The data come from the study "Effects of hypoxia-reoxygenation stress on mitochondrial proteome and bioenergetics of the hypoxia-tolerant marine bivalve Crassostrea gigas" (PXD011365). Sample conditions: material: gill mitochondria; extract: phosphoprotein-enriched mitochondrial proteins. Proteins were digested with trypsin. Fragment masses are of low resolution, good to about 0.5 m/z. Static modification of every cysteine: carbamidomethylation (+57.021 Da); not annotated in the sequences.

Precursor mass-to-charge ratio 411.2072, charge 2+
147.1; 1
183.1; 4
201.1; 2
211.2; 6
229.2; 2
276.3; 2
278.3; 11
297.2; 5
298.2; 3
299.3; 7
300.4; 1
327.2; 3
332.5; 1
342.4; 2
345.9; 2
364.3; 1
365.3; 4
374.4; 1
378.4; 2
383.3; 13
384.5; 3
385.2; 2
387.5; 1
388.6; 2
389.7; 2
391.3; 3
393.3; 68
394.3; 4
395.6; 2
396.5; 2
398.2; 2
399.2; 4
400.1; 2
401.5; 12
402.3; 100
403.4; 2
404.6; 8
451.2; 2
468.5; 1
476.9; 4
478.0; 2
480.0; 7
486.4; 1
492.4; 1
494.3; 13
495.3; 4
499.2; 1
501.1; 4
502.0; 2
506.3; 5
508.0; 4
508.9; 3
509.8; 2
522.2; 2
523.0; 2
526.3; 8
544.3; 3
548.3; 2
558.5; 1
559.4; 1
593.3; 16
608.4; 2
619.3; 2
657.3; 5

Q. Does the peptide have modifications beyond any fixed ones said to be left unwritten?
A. No, there is none to report.

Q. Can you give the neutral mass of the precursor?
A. Multiplying (m/z − 1.00728) by 2 gives a neutral mass of 820.400 Da.

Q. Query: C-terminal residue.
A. That is lysine (K).

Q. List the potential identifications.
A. EVSLDMK (confidence 95%)

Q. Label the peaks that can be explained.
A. 402.3 precursor-H2O(2+) | 393.3 y3 | 593.3 y5 | 278.3 y2 | 526.3 b5-H2O | 211.2 b2-H2O | 506.3 y4 | 657.3 b6-H2O | 394.3 y3+i | 544.3 b5 | 201.1 a2